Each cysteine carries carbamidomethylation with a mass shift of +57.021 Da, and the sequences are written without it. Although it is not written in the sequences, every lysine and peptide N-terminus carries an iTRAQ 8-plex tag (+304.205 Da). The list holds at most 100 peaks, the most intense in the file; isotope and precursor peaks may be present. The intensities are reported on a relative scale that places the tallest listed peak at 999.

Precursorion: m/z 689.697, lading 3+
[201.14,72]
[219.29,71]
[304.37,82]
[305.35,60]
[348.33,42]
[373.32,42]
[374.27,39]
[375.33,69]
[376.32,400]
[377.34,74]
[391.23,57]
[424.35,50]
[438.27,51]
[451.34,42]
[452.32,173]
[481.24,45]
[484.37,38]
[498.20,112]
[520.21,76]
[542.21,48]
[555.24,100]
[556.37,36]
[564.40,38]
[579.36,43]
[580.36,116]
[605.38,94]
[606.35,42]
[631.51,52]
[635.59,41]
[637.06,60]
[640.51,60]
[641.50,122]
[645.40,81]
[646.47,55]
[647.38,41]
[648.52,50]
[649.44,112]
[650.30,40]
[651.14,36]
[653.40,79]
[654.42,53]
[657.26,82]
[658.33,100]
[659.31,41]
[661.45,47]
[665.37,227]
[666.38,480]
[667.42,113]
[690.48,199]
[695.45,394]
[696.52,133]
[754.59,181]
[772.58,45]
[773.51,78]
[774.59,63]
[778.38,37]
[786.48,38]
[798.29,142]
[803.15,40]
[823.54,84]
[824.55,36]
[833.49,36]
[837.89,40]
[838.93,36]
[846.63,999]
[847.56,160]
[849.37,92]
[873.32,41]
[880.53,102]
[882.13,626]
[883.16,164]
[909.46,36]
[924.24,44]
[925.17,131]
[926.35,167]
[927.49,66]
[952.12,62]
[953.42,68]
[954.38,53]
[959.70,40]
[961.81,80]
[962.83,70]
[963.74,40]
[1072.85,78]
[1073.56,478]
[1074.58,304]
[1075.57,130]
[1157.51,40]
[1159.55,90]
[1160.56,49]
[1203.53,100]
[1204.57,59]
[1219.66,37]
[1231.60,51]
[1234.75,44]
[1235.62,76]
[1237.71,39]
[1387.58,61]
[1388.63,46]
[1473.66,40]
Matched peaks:
y2: 304.37
a1: 348.33
b1: 376.32
b1 isotope: 377.34
y3: 391.23
y4: 520.21
y8++: 641.50
b7++: 645.40
y5: 649.44
y5 isotope: 650.30
b4: 657.26
y10++: 754.59
y6: 778.38
b5: 786.48
y11++: 798.29
y12++: 846.63
y7: 849.37
b11++: 882.13
Matches:
1) APSPEKAEEESER [confident, 99%]
Modified residues: only the fixed ones | Share of listed intensity explained: 31% | Measured neutral mass: 2066.069 Da | Order not fixed by the main ion series: E12-R13

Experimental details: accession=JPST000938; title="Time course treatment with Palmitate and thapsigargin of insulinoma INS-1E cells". The analysed material came from Rattus rattus. Sample conditions: material: INS-1E insulinoma cells; strain: INS-1E. Proteolysis: trypsin. Acquisition details: instrument LTQ Orbitrap Velos, fragmentation CID. Fragment m/z values are accurate only to about 0.5.